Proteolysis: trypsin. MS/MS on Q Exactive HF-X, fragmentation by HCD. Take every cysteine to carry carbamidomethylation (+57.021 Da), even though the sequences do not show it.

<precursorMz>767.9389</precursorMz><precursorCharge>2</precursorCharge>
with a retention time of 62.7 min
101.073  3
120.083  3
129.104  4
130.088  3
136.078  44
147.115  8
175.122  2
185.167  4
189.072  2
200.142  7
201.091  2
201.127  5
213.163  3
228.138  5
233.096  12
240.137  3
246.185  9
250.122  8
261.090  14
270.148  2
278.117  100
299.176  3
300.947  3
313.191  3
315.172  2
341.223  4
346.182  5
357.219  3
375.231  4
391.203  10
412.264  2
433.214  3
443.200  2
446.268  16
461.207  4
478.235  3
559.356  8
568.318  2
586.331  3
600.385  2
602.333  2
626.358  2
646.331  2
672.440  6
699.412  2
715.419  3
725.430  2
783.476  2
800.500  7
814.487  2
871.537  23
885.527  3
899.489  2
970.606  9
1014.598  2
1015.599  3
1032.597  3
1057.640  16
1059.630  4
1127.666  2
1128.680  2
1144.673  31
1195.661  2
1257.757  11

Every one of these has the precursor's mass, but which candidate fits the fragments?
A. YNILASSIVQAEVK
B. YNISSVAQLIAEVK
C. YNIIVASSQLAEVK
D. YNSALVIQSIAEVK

Option B: YNISSVAQLIAEVK. Totals of matched b and y ions: 8 for A, 15 for B, 9 for C and 7 for D.

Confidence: high, 99%
Peak assignments: {"147.12": "y1", "246.19": "y2", "375.23": "y3", "446.27": "y4", "559.36": "y5", "672.44": "y6", "800.50": "y7", "871.54": "y8", "970.61": "y9", "1057.64": "y10", "1144.67": "y11", "1257.76": "y12", "278.12": "b2", "391.20": "b3", "478.24": "b4", "129.10": "y1-18", "130.09": "y1-17", "357.22": "y3-18", "783.48": "y7-17", "261.09": "b2-17", "461.21": "b4-17", "646.33": "b6-18", "250.12": "a2", "200.14": "NI-28 internal", "201.09": "AE internal", "201.13": "IS internal", "228.14": "NI internal", "299.18": "VAQ internal", "313.19": "AQL internal", "315.17": "NIS internal", "412.26": "VAQL internal", "101.07": "imm Q", "136.08": "imm Y"}